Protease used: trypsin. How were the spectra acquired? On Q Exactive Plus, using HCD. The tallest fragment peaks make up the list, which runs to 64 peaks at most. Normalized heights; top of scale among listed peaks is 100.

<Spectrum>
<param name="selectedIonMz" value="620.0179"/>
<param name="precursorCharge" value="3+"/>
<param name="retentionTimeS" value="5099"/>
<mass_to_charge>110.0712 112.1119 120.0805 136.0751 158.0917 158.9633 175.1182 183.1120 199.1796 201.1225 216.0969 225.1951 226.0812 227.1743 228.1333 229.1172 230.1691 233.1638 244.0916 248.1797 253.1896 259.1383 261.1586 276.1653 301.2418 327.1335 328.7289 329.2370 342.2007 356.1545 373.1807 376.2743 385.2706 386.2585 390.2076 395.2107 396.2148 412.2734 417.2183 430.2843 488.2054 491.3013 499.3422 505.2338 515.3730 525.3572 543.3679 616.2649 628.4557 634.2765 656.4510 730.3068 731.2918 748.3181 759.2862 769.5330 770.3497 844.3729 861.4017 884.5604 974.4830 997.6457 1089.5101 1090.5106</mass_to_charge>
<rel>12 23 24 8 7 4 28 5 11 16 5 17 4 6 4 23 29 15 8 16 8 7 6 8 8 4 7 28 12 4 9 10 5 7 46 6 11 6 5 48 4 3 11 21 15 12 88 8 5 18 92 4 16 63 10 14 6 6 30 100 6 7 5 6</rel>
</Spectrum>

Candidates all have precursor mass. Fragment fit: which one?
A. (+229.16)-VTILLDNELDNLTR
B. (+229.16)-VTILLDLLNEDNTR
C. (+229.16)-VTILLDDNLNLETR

B fits best. Matching the b and y ions to the spectrum gives 10 for A, 16 for B and 10 for C.

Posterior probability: 99%
Peaks accounted for:
| m/z | ion |
|---|---|
| 158.09 | y1-NH3 |
| 175.12 | y1 |
| 199.18 | int. IL-CO |
| 201.12 | int. LD-CO |
| 216.10 | int. NT |
| 226.08 | int. NE-H2O |
| 227.17 | int. IL |
| 228.13 | int. LN |
| 229.12 | int. LD |
| 230.17 | cleaved tag |
| 244.09 | int. NE |
| 259.14 | y2-NH3 |
| 276.17 | y2 |
| 301.24 | a1 |
| 329.24 | b1 |
| 342.20 | int. LLD |
| 373.18 | y3-NH3 |
| 390.21 | y3 |
| 412.27 | b2-H2O |
| 430.28 | b2 |
| 488.21 | y4-NH3 |
| 505.23 | y4 |
| 515.37 | a3 |
| 525.36 | b3-H2O |
| 543.37 | b3 |
| 616.26 | y5-H2O |
| 628.46 | a4 |
| 634.28 | y5 |
| 656.45 | b4 |
| 730.31 | y6-H2O |
| 731.29 | y6-NH3 |
| 748.32 | y6 |
| 769.53 | b5 |
| 844.37 | y7-NH3 |
| 861.40 | y7 |
| 884.56 | b6 |
| 974.48 | y8 |
| 997.65 | b7 |
| 1089.51 | y9 |
| 1090.51 | y9 iso1 |